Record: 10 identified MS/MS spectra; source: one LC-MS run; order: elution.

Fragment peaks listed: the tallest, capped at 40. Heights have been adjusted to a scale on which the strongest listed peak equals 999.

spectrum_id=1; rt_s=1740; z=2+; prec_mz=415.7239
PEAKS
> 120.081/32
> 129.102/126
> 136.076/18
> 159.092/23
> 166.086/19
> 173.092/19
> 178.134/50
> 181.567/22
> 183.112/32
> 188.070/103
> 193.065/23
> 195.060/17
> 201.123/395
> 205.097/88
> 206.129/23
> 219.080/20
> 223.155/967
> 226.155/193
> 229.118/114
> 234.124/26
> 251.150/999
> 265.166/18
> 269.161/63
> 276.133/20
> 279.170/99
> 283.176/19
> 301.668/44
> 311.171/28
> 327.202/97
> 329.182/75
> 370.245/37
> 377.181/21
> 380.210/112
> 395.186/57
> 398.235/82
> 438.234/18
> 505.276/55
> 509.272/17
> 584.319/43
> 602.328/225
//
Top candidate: VEPKTAW
Posterior probability: 99%
PTMs: none; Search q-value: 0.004; Protein: 2',3'-cyclic-nucleotide 3'-phosphodiesterase (CNP, P09543); Protein positions: 148-154
Fragment ions: imm(W) 159.092 | a2 201.123 | y1 205.097 | b2 229.118 | y2 276.133 | y5++ 301.668 | internal-PKT 327.202 | y3 377.181 | y4 505.276 | y5-H2O 584.319 | y5 602.328

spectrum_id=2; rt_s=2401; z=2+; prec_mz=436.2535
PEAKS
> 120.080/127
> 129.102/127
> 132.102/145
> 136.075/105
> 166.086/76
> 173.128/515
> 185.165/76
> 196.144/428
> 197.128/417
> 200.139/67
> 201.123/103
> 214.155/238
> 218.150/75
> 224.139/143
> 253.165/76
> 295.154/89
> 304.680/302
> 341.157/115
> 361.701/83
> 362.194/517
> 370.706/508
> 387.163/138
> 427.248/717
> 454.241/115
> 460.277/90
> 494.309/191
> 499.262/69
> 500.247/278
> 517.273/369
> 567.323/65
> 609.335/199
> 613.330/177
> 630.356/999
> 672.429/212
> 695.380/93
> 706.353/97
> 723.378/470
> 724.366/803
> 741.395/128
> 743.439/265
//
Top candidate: QLLRDNL
Posterior probability: 99%
PTMs: none; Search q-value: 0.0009; Specificity: one end was not made by the enzyme
Fragment ions: y1 132.102 | a2 214.155 | b2-H2O 224.139 | b5-H2O++ 304.680 | b6-H2O++ 361.701 | b6-NH3++ 362.194 | b6++ 370.706 | prec-H2O++ 427.248 | b4-NH3 494.309 | y4-H2O 499.262 | y4-NH3 500.247 | y4 517.273 | b5-NH3 609.335 | y5-NH3 613.330 | y5 630.356 | b6-NH3 723.378 | y6 743.439

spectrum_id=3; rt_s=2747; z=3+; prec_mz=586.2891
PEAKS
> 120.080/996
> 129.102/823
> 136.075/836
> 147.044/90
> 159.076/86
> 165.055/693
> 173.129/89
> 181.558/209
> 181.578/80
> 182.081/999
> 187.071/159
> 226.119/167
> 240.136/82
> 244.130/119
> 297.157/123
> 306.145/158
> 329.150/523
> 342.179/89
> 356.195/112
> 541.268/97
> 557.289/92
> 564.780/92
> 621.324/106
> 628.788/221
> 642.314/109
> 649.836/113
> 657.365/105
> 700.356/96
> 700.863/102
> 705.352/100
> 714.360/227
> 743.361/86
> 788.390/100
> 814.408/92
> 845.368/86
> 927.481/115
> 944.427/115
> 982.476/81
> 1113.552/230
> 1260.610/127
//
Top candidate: ADKPETTKEQLGEFY as its M+1 isotope
Posterior probability: 99%
PTMs: none; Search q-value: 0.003
Fragment ions: imm(F) 120.080 | imm(Y) 136.075 | a2 159.076 | y1 182.081 | b2 187.071 | internal-DK 244.130 | b3-H2O 297.157 | y2 329.150 | b5 541.268 | b10++ 564.780 | b11++ 621.324 | b6 642.314 | b12++ 649.836 | b13-H2O++ 705.352 | b13++ 714.360 | b7 743.361 | b9-H2O 982.476

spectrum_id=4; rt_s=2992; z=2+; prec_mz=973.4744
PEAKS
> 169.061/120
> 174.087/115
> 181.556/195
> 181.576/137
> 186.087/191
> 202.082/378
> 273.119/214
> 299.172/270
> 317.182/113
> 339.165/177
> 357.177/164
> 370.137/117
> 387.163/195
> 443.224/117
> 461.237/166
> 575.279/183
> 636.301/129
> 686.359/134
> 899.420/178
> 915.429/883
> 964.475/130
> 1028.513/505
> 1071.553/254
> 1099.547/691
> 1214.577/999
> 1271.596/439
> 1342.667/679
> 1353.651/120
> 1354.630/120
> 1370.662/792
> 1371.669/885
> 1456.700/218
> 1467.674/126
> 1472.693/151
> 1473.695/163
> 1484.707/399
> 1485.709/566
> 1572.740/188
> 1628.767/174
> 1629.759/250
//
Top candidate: TGNSLGRNDLADGVNSGQGL as its M+1 isotope
Posterior probability: 99%
PTMs: none; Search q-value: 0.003; Protein: Aquaporin-1 (AQP1, P29972); Protein positions: 120-139
Fragment ions: internal-NS-CO 174.087 | internal-GQ 186.087 | internal-NS 202.082 | b3 273.119 | y3-H2O 299.172 | y3 317.182 | y4-NH3 357.177 | internal-NSGQ 387.163 | y5-H2O 443.224 | y5 461.237 | y6 575.279 | b13++ 636.301 | b7 686.359 | y10-H2O 899.420 | b9 915.429 | b10 1028.513 | a11 1071.553 | b11 1099.547 | b12 1214.577 | b13 1271.596 | a14 1342.667 | b14-NH3 1353.651 | b14 1370.662 | b14 M+1 1371.669 | b15-NH3 1467.674 | b15 1484.707 | b15 M+1 1485.709 | b17 1628.767 | b17 M+1 1629.759

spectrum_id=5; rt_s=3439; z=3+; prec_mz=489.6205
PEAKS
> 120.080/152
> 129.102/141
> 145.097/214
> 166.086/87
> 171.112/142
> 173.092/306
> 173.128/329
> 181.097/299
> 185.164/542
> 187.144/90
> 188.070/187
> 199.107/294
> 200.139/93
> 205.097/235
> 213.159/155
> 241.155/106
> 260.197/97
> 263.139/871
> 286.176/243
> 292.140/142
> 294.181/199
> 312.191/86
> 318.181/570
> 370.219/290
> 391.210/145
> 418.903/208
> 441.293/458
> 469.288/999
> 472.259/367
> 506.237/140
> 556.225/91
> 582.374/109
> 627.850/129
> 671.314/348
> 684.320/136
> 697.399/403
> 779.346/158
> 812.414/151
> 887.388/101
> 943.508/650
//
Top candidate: VLPTIPEEEAKKL
Posterior probability: 85%
Lower-ranked matches: other - 15%
PTMs: none; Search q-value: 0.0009; Protein: Peroxiredoxin-6 (PRDX6, P30041); Protein positions: 189-201; Specificity: one end was not made by the enzyme
Fragment ions: a2 185.164 | b2 213.159 | y2 260.197 | y5-NH3++ 286.176 | internal-LPT-H2O 294.181 | internal-LPT 312.191 | y11+++ 418.903 | y8++ 472.259 | internal-PEEEA 556.225 | y11++ 627.850 | internal-PEEEAK 684.320 | y8 943.508

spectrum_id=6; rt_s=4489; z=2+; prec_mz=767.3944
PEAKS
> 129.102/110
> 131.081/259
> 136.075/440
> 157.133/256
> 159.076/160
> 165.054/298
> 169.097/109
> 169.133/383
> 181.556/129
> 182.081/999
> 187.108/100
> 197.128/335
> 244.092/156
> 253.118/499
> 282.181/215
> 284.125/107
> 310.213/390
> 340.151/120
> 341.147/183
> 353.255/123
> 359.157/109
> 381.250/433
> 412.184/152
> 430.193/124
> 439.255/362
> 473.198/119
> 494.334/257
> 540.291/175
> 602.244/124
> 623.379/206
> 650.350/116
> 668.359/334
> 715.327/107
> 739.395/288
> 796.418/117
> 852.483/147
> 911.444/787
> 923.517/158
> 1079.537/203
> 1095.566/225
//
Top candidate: ALPVIETQAGDVSAY
Posterior probability: 99%
PTMs: none; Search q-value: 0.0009; Protein: ATP synthase F(1) complex subunit alpha, mitochondrial (ATP5F1A, P25705); Protein positions: 366-380; Specificity: one end was not made by the enzyme
Fragment ions: imm(Y) 136.075 | a2 157.133 | y1 182.081 | internal-AGD 244.092 | y2 253.118 | b3 282.181 | internal-LPV 310.213 | y3 340.151 | internal-ETQ-H2O 341.147 | a4 353.255 | internal-ETQ 359.157 | b4 381.250 | internal-ETQA 430.193 | internal-PVIE 439.255 | b5 494.334 | b6 623.379 | internal-PVIETQ 668.359 | b8 852.483 | b9 923.517 | b11 1095.566

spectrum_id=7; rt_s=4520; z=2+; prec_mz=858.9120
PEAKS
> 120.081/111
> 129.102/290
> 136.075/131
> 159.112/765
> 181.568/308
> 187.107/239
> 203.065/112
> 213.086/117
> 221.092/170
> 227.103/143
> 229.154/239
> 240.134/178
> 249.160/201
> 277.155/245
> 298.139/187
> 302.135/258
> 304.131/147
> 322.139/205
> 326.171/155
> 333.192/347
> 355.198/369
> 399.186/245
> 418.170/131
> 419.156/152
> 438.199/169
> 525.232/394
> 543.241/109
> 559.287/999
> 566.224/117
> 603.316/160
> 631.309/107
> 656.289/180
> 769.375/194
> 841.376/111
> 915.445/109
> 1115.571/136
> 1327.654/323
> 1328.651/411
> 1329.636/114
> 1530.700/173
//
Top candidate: SVDSPDSLENIPEKW as its M+1 isotope
Posterior probability: 99%
PTMs: none; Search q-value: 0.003; Protein: Rho-related GTP-binding protein RhoB (RHOB, P62745); Protein positions: 85-99
Fragment ions: a2 159.112 | b2 187.107 | b3 302.135 | y2 333.192 | internal-PEK 355.198 | internal-VDSP 399.186 | y4 559.287 | internal-PDSLEN 656.289 | y9 1115.571 | y11 1327.654 | y11 M+1 1328.651

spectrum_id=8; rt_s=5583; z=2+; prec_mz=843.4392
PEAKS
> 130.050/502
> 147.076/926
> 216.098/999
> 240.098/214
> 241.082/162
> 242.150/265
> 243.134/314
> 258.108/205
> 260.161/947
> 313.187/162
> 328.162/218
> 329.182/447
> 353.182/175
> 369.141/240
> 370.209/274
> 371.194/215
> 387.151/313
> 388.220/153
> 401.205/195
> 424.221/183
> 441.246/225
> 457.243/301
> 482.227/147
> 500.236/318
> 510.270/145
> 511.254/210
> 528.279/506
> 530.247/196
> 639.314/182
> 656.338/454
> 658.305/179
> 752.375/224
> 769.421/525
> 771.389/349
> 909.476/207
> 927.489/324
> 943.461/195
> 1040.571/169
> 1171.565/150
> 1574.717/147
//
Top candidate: SQIQAQISALEEQLQ
Posterior probability: 99%
PTMs: none; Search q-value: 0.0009; Protein: Keratin, type I cytoskeletal 10 (KRT10, P13645); Protein positions: 405-419; Specificity: one end was not made by the enzyme
Fragment ions: y1-NH3 130.050 | y1 147.076 | b2 216.098 | internal-EQ-H2O 240.098 | y2-H2O 242.150 | y2-NH3 243.134 | internal-EQ 258.108 | y2 260.161 | internal-IQA 313.187 | internal-QAQ 328.162 | b3 329.182 | internal-EEQ-H2O 369.141 | y3-H2O 370.209 | y3-NH3 371.194 | internal-EEQ 387.151 | y3 388.220 | internal-SALE 401.205 | internal-QIQA 441.246 | b4 457.243 | y4-NH3 500.236 | b5-H2O 510.270 | b5-NH3 511.254 | b5 528.279 | b6-NH3 639.314 | b6 656.338 | b7 769.421 | b9-H2O 909.476 | b9 927.489 | b10 1040.571

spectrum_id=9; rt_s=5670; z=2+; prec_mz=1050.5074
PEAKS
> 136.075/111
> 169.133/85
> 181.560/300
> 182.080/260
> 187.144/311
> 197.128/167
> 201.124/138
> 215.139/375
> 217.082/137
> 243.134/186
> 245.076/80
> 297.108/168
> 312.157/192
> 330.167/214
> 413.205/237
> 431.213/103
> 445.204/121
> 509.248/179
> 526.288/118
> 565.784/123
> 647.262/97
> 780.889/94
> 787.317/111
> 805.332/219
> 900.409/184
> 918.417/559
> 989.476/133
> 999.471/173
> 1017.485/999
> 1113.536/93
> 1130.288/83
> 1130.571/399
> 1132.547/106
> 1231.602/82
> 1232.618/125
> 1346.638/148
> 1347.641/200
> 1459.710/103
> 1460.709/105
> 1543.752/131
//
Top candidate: KGGSDSDASLVITDLTLEDY as its M+1 isotope
Posterior probability: 99%
PTMs: none; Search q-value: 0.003; Protein: Hyaluronan and proteoglycan link protein 1 (HAPLN1, P10915); Protein positions: 115-134
Fragment ions: imm(Y) 136.075 | y1 182.080 | internal-IT-CO 187.144 | internal-IT-H2O 197.128 | internal-SL 201.124 | internal-IT 215.139 | internal-TD 217.082 | internal-LE 243.134 | internal-ED 245.076 | y2 297.108 | internal-ITD-H2O 312.157 | internal-ITD 330.167 | internal-TDLT 431.213 | b5 445.204 | b11++ 509.248 | b12++ 565.784 | b7 647.262 | b16++ 780.889 | b9-H2O 787.317 | b9 805.332 | b10-H2O 900.409 | b10 918.417 | b11-H2O 999.471 | b11 1017.485 | b12-NH3 1113.536 | b12 1130.571 | b13 1231.602 | b14 1346.638 | b14 M+1 1347.641 | b15 1459.710 | b15 M+1 1460.709 | b16-NH3 1543.752

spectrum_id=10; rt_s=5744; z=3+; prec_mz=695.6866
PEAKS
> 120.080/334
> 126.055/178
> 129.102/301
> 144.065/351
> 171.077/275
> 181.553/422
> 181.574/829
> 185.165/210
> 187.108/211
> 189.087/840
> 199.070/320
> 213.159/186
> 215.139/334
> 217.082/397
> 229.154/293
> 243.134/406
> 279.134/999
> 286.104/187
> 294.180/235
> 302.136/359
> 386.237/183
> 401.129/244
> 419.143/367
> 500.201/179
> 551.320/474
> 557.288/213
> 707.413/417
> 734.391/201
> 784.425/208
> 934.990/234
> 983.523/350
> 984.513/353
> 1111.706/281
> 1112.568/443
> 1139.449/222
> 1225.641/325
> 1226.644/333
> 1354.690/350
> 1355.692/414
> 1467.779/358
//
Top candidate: DTSDVVLELEFEGVKEKF as its M+1 isotope
Posterior probability: 99%
PTMs: none; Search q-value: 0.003; Protein: V-type proton ATPase catalytic subunit A (ATP6V1A, P38606); Protein positions: 186-203
Fragment ions: imm(F) 120.080 | internal-VL-CO 185.165 | a2 189.087 | b2-H2O 199.070 | internal-VL 213.159 | internal-LE-CO 215.139 | b2 217.082 | internal-LE 243.134 | b3-H2O 286.104 | y2 294.180 | internal-SDV 302.136 | internal-KEK 386.237 | b4-H2O 401.129 | b4 419.143 | b5-H2O 500.201 | y4 551.320 | y6 707.413 | y12++ 734.391 | y8 983.523 | y9 1112.568 | y10 1225.641 | y10 M+1 1226.644 | y11 1354.690 | y11 M+1 1355.692 | y12 1467.779

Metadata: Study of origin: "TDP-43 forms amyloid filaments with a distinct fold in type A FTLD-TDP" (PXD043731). organism=Homo sapiens. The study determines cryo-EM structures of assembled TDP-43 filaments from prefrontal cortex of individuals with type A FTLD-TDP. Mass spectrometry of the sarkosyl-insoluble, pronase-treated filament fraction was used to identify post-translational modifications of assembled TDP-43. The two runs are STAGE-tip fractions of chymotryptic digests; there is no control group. Protein cleavage by chymotrypsin. Spectra were recorded on Orbitrap Eclipse using HCD fragmentation.